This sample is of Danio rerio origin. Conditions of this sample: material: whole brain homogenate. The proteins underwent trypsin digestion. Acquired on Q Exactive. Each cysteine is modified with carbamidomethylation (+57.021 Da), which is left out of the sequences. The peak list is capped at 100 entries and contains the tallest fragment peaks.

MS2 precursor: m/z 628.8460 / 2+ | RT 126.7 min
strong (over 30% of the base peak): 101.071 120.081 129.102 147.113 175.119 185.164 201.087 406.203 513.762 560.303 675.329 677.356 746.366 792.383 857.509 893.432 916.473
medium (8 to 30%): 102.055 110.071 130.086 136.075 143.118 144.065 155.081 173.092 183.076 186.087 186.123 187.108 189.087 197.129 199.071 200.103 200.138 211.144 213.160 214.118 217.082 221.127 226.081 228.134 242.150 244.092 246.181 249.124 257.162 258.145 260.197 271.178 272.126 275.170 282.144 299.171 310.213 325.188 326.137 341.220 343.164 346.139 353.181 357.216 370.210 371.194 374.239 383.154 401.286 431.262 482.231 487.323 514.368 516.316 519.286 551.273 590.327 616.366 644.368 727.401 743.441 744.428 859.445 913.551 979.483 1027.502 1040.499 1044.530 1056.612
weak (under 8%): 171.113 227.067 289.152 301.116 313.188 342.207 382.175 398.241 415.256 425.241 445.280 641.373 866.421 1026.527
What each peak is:
147.113,y1 +K
260.197,y2 +L
374.239,y3 +N
431.262,y4 +G
560.303,y5 +E
675.329,y6 +D
746.366,y7 +A
859.445,y8 +L
916.473,y9 +G
1044.530,y10 +Q
213.160,b2 +LV
341.220,b3 +Q
398.241,b4 +G
129.102,y1-H2O
130.086,y1-NH3
357.216,y3-NH3
1026.527,y10-H2O
1027.502,y10-NH3
513.762,y10-H2O^2
866.421,b9-NH3
979.483,b10-H2O
185.164,a2
242.150,internal GLA
299.171,internal QGL
301.116,internal EGN
370.210,internal QGLA
101.071,imm Q
102.055,imm E
Candidates, best first:
* LVQGLADEGNLK [99%]
Mods: none; Chemical formula: C54H93N15O19; Theoretical neutral mass: 1255.6772 Da; Bond coverage: 10 of 11; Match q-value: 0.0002; From protein: Leucine-rich PPR motif-containing protein, mitochondrial (lrpprc, A0A8N1TT16); Taxon: Danio rerio; Neutral mass: 1255.677 Da
Probable co-eluting peptide: DTFTDSAIGSSR, charge 2, m/z 628.79; its peaks: y1 175.119, b2 217.082, y4 406.203, y5 519.286, y6 590.327, y7 677.356, y8 792.383, y9 893.432, y10 1040.499